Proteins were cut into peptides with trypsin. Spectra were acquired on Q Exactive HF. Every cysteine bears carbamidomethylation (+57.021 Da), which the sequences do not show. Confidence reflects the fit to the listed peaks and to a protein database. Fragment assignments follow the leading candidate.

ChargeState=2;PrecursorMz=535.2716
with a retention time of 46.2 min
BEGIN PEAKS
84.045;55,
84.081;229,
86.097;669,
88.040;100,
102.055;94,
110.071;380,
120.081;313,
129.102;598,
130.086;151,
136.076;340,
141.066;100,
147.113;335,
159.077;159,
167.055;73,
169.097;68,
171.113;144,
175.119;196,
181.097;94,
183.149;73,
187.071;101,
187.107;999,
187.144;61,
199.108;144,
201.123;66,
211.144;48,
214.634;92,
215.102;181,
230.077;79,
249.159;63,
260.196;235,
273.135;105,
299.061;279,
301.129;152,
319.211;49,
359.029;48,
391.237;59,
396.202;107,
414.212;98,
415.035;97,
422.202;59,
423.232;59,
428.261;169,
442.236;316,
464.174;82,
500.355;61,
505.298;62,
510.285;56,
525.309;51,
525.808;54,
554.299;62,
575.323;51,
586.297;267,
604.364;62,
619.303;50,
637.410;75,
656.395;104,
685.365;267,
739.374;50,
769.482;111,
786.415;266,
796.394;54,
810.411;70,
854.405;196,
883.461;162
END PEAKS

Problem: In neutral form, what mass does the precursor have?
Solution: In daltons, 1068.529, from (m/z − 1.00728) × 2.

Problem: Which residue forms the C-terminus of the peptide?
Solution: The residue is arginine (R).

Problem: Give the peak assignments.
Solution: 175.119: y1 +R; 423.232: y3 +TF; 586.297: y4 +Y; 685.365: y5 +V; 786.415: y6 +T; 883.461: y7 +P; 442.236: y7++; 187.071: b2 +GE; 159.077: a2; 84.045: imm E-H2O; 102.055: imm E; 120.081: imm F; 136.076: imm Y

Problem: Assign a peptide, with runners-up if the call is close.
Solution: GEPTVYTFR
Assignment confidence: 0.99

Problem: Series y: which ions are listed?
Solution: y1, y3, y4, y5, y6 and y7.

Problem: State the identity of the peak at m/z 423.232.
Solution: It is y3 at m/z 423.232: the last 3 residues (TFR), charge 1+.

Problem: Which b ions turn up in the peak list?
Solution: b2.